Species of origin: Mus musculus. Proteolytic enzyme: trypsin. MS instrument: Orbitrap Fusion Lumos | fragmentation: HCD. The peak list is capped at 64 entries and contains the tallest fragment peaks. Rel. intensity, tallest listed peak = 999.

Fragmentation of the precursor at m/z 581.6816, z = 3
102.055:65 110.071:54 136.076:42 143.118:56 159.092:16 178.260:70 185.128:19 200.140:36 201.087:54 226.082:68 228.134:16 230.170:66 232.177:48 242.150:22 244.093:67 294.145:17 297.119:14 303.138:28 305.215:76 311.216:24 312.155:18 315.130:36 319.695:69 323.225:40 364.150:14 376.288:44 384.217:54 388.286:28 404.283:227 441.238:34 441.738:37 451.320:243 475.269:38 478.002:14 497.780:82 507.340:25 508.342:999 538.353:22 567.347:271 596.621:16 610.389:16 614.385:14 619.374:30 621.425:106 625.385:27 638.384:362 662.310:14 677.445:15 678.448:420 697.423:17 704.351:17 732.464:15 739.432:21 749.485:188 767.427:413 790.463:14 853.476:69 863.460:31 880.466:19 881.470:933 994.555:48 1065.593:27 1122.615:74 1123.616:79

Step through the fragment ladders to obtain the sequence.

The precursor at m/z 581.6816 with charge 3+ has a neutral mass of 1742.023 Da.

Here is the y series, read from the C-terminus and starting from water plus a proton (19.018):
y1 451.320: +432.302 = K(+304.21)
y2 508.342: +57.022 = G
y3 621.425: +113.083 = L/I
y4 678.448: +57.023 = G
y5 749.485: +71.037 = A
What remains between the final y ion and the whole peptide (MH+)? 993.55 = a gap that this step does not resolve

b ions in order from the N-terminus, measured from a proton (1.007):
b1 404.283: +403.276 = V with the terminal +304.21
b2 567.347: +163.064 = Y
b3 638.384: +71.037 = A
b4 767.427: +129.043 = E
b5 881.470: +114.043 = N
b6 994.555: +113.085 = L/I
b7 1065.593: +71.038 = A
b8 1122.615: +57.022 = G
How far from the last b ion to MH+ minus water? 602.40 = a gap that this step does not resolve

The peptide that matches is (tmtpro)-VYAENIAGIGK(tmtpro), with a calculated mass of 1742.022 Da. The masses do not tell L from I, so that choice is not read from the ladders.

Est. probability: 99%
Peak annotations: 102.055 is E immonium, 136.076 is Y immonium, 185.128 is int. IA, 200.140 is int. NI-CO, 201.087 is int. AE, 226.082 is int. EN-H2O, 228.134 is int. NI, 242.150 is int. IAG, 244.093 is int. EN, 297.119 is int. AEN-H2O, 305.215 is whole tag, 311.216 is y3++, 315.130 is int. AEN, 364.150 is int. YAE, 376.288 is a1, 404.283 is b1, 451.320 is y1, 508.342 is y2, 567.347 is b2, 610.389 is a3, 621.425 is y3, 638.384 is b3, 678.448 is y4, 732.464 is y5-NH3, 739.432 is a4, 749.485 is y5, 767.427 is b4, 853.476 is a5, 863.460 is b5-H2O, 881.470 is b5, 994.555 is b6, 1065.593 is b7, 1122.615 is b8, 1123.616 is b8 M+1